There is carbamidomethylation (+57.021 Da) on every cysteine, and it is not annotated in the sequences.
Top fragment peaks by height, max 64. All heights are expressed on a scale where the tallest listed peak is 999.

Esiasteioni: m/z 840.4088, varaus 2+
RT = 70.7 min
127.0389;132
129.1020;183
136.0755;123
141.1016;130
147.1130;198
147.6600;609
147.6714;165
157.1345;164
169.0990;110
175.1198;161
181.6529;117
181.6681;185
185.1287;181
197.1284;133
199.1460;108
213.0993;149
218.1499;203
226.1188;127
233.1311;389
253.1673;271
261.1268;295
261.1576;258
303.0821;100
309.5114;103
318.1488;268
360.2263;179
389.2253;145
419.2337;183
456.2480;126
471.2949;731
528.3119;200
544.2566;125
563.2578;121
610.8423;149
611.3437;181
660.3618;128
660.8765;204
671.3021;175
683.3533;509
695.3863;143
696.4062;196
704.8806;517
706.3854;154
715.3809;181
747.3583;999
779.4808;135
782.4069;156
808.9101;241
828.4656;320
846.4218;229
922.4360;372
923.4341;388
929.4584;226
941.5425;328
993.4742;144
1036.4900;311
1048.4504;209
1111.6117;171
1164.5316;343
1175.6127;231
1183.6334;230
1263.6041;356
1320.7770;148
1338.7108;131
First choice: M[Oxidation]LGVVQNPTFTDADR
How sure: 99%
Calculated monoisotopic mass: 1678.7985 Da; Share of listed intensity explained: 20%; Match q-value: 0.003; Organism: Mycobacterium tuberculosis
Peak assignments: 175.1198 = y1; 197.1284 = b2-CH4SO; 233.1311 = a2; 261.1268 = b2; 318.1488 = b3; 922.4360 = y8; 923.4341 = y8 isotope; 1036.4900 = y9; 1164.5316 = y10; 1263.6041 = y11

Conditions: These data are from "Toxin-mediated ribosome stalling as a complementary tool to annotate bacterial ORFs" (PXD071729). The sample material stems from Mycobacterium tuberculosis H37Rv. The protease used was trypsin. Recorded on Orbitrap Eclipse.